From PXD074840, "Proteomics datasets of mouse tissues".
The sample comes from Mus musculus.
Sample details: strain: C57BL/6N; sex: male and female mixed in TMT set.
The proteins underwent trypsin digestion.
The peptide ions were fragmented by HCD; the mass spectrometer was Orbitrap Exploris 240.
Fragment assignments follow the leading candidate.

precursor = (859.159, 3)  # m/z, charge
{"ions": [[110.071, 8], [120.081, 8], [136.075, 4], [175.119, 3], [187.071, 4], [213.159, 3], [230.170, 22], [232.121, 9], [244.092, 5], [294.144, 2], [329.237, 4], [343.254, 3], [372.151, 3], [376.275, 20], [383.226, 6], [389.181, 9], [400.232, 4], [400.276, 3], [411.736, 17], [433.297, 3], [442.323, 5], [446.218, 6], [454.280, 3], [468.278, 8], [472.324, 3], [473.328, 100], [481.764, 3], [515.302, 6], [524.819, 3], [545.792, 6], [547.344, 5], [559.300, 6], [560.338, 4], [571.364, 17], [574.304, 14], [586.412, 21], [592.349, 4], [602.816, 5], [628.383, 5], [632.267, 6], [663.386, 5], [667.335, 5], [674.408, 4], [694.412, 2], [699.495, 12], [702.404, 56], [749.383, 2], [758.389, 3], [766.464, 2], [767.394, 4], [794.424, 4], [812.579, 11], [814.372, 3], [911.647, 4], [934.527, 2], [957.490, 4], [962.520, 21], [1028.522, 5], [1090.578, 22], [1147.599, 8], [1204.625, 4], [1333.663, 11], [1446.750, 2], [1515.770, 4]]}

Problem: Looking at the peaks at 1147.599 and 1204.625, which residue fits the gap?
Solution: The spacing of 57.026 matches glycine (G), whose residue mass is 57.021.

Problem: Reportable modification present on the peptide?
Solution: Yes - a TMT 6/10/11-plex tag on the N-terminus and a TMT 6/10/11-plex tag on K19.

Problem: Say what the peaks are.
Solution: y(1)+ = 376.275 | y(2)+ = 473.328 | y(3)+ = 586.412 | y(4)+ = 699.495 | y(5)+ = 812.579 | y(6)+ = 911.647 | b(1)+ = 329.237 | b(2)+ = 442.323 | b(3)+ = 571.364 | b(4)+ = 702.404 | b(6)+ = 962.520 | b(7)+ = 1090.578 | b(8)+ = 1147.599 | b(9)+ = 1204.625 | b(10)+ = 1333.663 | b(11)+ = 1446.750 | b(12)-H2O+ = 1515.770 | a(4)+ = 674.408 | a(6)+ = 934.527 | int GE = 187.071 | int VI = 213.159 | int GGE = 244.092 | int QGGE = 372.151 | int PYQ = 389.181 | int PYQGGE = 632.267 | immonium Y = 136.075 | cleaved tag = 230.170

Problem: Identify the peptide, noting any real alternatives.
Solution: [TMT6plex]-VLEMPYQGGELSMVILLPK[TMT6plex] - 99%

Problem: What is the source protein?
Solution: Leukocyte elastase inhibitor A (Serpinb1a, Q9D154), residues 216 to 234.

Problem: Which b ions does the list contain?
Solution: b1, b2, b3, b4, b6, b7, b8, b9, b10 and b11.

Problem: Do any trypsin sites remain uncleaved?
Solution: None were missed.

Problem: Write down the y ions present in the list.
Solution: y1, y2, y3, y4, y5 and y6.